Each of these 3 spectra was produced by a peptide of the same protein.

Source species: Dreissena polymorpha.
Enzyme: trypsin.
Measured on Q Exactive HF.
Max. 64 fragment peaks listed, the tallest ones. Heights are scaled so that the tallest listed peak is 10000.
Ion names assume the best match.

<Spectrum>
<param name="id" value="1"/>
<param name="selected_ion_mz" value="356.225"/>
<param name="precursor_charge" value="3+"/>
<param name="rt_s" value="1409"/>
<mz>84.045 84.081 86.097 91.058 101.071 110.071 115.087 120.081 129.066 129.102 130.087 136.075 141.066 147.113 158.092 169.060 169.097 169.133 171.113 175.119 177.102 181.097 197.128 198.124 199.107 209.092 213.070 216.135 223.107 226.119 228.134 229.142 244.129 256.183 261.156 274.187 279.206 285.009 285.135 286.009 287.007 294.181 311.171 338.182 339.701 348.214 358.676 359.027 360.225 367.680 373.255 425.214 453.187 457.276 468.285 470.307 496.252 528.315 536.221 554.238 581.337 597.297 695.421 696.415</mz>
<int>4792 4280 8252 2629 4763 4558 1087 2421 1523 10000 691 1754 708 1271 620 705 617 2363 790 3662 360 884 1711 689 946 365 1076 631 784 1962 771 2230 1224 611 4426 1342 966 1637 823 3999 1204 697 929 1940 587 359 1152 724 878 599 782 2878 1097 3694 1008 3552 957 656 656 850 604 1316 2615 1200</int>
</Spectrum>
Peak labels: K-NH3 immonium (84.081) | L/I immonium (86.097) | y1-H2O (129.102) | y1-NH3 (130.087) | y1 (147.113) | y4++ (229.142) | y2-NH3 (244.129) | y2 (261.156) | int(PVN) (311.171) | y3 (360.225) | y4 (457.276) | y5 (528.315)
Putative peptide: VKPTIAPVNK (99%)

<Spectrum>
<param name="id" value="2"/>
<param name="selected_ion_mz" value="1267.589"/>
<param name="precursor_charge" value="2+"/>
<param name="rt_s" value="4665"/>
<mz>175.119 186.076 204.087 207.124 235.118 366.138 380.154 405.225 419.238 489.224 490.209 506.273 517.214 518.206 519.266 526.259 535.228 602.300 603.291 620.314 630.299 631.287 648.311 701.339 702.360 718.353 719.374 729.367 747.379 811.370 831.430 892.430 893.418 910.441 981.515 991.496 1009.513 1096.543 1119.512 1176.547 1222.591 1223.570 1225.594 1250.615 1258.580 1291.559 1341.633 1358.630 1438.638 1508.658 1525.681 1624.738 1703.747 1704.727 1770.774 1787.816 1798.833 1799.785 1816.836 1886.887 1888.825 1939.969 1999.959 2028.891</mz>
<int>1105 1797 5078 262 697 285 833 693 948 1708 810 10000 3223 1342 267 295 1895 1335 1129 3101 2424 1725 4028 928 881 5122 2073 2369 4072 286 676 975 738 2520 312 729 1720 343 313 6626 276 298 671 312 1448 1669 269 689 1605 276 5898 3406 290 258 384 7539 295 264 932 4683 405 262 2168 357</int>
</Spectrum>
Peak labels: y1 (175.119) | int(PH-CO) (207.124) | int(PH) (235.118) | b4-H2O (380.154) | int(GPHL) (405.225) | y3 (419.238) | y4 (506.273) | b5-H2O (517.214) | b5-NH3 (518.206) | b5 (535.228) | y5-H2O (603.291) | a6 (620.314) | b6-H2O (630.299) | b6-NH3 (631.287) | b6 (648.311) | y6-NH3 (701.339) | y6 (718.353) | b7-H2O (729.367) | b7 (747.379) | y7 (831.430) | b8-H2O (892.430) | b8-NH3 (893.418) | b8 (910.441) | a9 (981.515) | b9-H2O (991.496) | b9 (1009.513) | b10 (1096.543) | y9 (1119.512) | y10 (1176.547) | b11-H2O (1225.594) | p-H2O++ (1258.580) | y11 (1291.559) | b12-NH3 (1341.633) | b12 (1358.630) | y12 (1438.638) | y13-NH3 (1508.658) | y13 (1525.681) | y14 (1624.738) | b15 (1703.747) | y15-NH3 (1770.774) | y15 (1787.816) | b16-H2O (1798.833) | b16-NH3 (1799.785) | b16 (1816.836) | y16 (1886.887) | y17 (1999.959) | b18 (2028.891)
Putative peptide: ENGPHLVYVSFDGC[Carbamidomethyl]QIPDSPFR (99%)

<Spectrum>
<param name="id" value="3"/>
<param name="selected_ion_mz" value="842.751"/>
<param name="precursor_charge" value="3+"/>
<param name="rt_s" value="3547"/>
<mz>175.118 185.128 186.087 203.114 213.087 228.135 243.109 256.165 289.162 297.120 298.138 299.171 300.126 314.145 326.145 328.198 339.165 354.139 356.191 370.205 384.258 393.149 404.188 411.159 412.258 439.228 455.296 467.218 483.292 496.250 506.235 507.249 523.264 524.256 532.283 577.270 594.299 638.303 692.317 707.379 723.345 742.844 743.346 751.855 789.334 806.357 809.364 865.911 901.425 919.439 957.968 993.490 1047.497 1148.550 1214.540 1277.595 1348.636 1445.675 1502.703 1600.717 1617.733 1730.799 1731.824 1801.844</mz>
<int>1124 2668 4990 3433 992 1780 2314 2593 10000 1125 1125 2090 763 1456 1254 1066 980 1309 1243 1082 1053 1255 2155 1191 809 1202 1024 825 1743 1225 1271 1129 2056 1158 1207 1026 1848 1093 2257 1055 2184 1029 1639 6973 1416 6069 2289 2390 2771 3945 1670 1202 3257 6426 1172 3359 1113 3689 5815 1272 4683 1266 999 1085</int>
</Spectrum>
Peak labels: y1 (175.118) | int(LA) (185.128) | b3 (186.087) | int(IN) (228.135) | int(GQG) (243.109) | int(ALA) (256.165) | y2 (289.162) | b4-NH3 (297.120) | int(PAE) (298.138) | int(GGLA) (299.171) | b4 (314.145) | b5-NH3 (354.139) | int(QIN) (356.191) | y3 (404.188) | b6-NH3 (411.159) | b7-H2O (523.264) | y8++ (524.256) | y4 (532.283) | b8-H2O (594.299) | y5 (692.317) | b9-H2O (707.379) | y12++ (723.345) | y13-H2O++ (742.844) | y13-NH3++ (743.346) | y13++ (751.855) | y6-NH3 (789.334) | y6 (806.357) | y14++ (809.364) | y15++ (865.911) | y16++ (901.425) | y7 (919.439) | y17++ (957.968) | y18++ (993.490) | y8 (1047.497) | y9 (1148.550) | y10 (1277.595) | y11 (1348.636) | y12 (1445.675) | y13 (1502.703) | y14-NH3 (1600.717) | y14 (1617.733) | y15 (1730.799) | y16 (1801.844)
Putative peptide: GAGQGGLALAIDGPAETQINC[Carbamidomethyl]KDNR (99%)

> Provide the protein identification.
Uncharacterized protein (DPMN_118122, A0A9D4JN80).